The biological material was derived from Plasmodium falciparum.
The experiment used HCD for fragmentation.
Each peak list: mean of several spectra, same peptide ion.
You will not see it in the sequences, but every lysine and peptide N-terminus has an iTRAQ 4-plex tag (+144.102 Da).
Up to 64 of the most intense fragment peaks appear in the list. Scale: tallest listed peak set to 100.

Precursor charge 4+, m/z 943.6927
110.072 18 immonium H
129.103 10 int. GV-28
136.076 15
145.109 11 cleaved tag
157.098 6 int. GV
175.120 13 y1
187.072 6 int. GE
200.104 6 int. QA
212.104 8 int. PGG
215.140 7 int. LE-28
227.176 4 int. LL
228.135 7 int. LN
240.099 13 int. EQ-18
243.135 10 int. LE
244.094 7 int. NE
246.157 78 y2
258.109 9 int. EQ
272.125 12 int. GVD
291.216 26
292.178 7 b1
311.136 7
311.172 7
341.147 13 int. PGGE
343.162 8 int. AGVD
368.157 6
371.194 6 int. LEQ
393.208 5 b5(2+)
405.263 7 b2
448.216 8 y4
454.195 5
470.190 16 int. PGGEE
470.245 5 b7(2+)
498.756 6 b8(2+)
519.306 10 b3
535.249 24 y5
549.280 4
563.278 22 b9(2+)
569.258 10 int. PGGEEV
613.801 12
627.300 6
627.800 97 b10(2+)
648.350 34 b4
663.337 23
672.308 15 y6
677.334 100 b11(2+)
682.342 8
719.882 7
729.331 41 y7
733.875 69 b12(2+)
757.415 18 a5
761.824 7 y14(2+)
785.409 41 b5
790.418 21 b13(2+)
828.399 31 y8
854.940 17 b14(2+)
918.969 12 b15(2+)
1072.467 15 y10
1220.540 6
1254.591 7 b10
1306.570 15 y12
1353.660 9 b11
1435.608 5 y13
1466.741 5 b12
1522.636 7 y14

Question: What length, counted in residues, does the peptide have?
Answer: Number of residues: 34.

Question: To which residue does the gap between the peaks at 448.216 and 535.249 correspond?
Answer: Gap: 87.033 | Match: serine (S) | Residue mass: 87.032

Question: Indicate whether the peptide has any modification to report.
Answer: No, none to report.

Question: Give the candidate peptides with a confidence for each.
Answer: FLNEHPGGEEVLLEQAGVDASESFEDVGHSSDAR
Reliability: 99%